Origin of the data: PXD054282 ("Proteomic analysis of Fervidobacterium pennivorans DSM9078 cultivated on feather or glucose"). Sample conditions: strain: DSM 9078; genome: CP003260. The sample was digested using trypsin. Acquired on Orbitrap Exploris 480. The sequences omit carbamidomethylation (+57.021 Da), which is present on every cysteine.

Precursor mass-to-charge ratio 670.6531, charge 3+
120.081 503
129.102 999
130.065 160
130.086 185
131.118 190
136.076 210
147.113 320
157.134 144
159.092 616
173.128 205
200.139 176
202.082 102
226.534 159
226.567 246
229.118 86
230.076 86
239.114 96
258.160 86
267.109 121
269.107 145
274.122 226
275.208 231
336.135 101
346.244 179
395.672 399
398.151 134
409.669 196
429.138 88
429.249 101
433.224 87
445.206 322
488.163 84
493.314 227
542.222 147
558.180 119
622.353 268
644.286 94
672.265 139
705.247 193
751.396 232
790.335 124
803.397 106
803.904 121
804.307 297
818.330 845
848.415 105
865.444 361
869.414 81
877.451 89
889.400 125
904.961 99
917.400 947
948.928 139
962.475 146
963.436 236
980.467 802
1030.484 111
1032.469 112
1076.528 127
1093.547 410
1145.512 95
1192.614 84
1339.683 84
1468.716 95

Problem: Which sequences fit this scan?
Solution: ICMHEFVIDNEEFAKK (99%)

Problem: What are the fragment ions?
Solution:
129.102: y1-H2O
917.400: b7
818.330: b6
980.467: y8
120.081: immonium F
1093.547: y9
865.444: y7
147.113: y1
622.353: y5
963.436: y8-NH3
751.396: y6
275.208: y2
493.314: y4
274.122: b2
409.669: b6++
130.086: y1-NH3
346.244: y3
200.139: int. AK
542.222: b4
269.107: int. MH
948.928: y15++
398.151: int. MHE
1076.528: y9-NH3
889.400: a7
790.335: a6
803.904: y13++ isotope
267.109: int. HE
558.180: int. CMHE
1030.484: b8
803.397: y13++
848.415: y7-NH3
202.082: int. DN-CO
336.135: b5++
239.114: int. HE-CO
1145.512: b9
429.138: int. CMH
433.224: y7++
229.118: int. ID
230.076: int. DN
488.163: int. DNEE
1192.614: y10
1339.683: y11

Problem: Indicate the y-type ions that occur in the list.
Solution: y1, y2, y3, y4, y5, y6, y7, y8, y9, y10, y11, y13 and y15.

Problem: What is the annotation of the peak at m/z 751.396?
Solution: It is y6 at m/z 751.396: the last 6 residues (EEFAKK), charge 1+.

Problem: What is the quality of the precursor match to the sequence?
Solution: Referenced to the computed m/z of 670.6535, the error is -0.6 ppm.